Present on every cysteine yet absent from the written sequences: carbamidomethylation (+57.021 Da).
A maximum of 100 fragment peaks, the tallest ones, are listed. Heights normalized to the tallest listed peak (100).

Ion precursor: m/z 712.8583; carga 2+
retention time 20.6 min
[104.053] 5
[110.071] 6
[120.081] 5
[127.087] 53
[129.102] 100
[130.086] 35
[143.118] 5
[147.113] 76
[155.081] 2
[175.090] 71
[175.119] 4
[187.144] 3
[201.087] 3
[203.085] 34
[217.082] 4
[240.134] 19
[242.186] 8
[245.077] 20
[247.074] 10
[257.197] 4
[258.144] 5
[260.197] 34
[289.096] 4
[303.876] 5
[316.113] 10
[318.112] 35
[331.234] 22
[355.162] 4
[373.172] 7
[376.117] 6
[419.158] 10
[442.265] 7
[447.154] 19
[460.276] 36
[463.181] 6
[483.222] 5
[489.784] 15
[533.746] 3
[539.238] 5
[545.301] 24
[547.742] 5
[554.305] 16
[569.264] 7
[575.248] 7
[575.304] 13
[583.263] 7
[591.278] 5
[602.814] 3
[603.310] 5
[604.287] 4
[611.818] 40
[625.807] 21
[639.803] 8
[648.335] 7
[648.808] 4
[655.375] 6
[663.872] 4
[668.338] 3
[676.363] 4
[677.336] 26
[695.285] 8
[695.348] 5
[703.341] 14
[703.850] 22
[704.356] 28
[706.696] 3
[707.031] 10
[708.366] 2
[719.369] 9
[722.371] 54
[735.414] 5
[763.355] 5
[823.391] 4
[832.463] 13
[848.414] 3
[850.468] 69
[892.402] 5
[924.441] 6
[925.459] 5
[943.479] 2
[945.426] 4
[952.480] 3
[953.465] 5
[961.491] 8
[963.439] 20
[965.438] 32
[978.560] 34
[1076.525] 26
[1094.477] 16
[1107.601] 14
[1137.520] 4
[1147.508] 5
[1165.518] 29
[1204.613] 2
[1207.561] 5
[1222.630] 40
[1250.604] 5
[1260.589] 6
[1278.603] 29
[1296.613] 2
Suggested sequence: AMDEKKFDEALK
Certainty: 99%
Chemical formula: C62H101N15O21S; Intensity explained: 80%; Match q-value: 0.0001; Taxon: Homo sapiens; Measured neutral mass: 1423.702 Da; Order taken from the database: none
Peak assignments:
129.10 → y1-H2O
147.11 → y1
175.09 → a2
850.47 → y7
722.37 → y6
1222.63 → y10
611.82 → y10++
460.28 → y4
130.09 → y1-NH3
318.11 → b3
978.56 → y8
260.20 → y2
203.09 → b2
965.44 → b8
1165.52 → b10
1278.60 → b11
704.36 → precursor-H2O++ isotope
677.34 → y11++
545.30 → y9-H2O++
703.85 → precursor-H2O++
331.23 → y3
245.08 → internal DE
447.15 → b4
240.13 → internal EK-H2O
1094.48 → b9
554.31 → y9++
489.78 → y8++
1107.60 → y9
703.34 → b6
575.30 → y5
832.46 → y7-H2O
419.16 → a4
316.11 → internal DEA
247.07 → internal MD
242.19 → y2-H2O
639.80 → b11++
575.25 → b5
442.27 → y4-H2O
583.26 → b10++
373.17 → internal DEK
1260.59 → b11-H2O
376.12 → internal MDE
463.18 → internal FDEA
258.14 → internal EK
483.22 → b8++
603.31 → y10-NH3++
547.74 → b9++
1250.60 → a11
1147.51 → b10-H2O
104.05 → imm M
120.08 → imm F
1137.52 → a10
355.16 → internal DEK-H2O
217.08 → internal DE-CO
257.20 → internal KK
201.09 → internal EA
602.81 → y10-H2O++
668.34 → y11-H2O++
1204.61 → y10-H2O

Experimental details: Sampled organism(s): Homo sapiens. Recorded for this sample: material: right atrium biopsy; clinical group: mitral valve regurgitation; fraction: 8. The digesting enzyme was trypsin. Tandem mass spectra were obtained on Q Exactive by means of HCD fragmentation.